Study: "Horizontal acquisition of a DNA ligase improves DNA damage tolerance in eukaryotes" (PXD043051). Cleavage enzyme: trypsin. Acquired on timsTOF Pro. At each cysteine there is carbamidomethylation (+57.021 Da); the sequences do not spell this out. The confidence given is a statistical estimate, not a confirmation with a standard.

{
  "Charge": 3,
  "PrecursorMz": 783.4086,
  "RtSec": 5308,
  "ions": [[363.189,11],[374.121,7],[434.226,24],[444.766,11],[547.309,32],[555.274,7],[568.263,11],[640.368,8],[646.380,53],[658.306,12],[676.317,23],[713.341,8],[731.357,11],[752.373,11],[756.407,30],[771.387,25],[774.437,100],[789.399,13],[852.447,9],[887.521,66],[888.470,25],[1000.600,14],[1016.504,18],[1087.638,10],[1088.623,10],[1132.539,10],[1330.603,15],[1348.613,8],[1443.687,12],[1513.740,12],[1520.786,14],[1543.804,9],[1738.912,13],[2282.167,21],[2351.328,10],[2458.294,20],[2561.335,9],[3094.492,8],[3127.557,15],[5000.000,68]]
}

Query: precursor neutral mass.
The value is 2347.204 Da, the product of (m/z − 1.00728) and 3.

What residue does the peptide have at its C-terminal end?
The residue is lysine (K).

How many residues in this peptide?
Length: 22 residues.

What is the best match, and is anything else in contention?
LTSTEGSLVEDESLIQVLADTK
How sure: 99%
Alternatives: none

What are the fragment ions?
ion	m/z
y3	363.19
EDE internal	374.12
y4	434.23
y5	547.31
y6	646.38
b7-H2O	658.31
b7	676.32
b8-H2O	771.39
y7	774.44
b8	789.40
y8	887.52
b9	888.47
y9	1000.60
y10	1087.64
b11	1132.54
b13-H2O	1330.60
b13	1348.61
b14-H2O	1443.69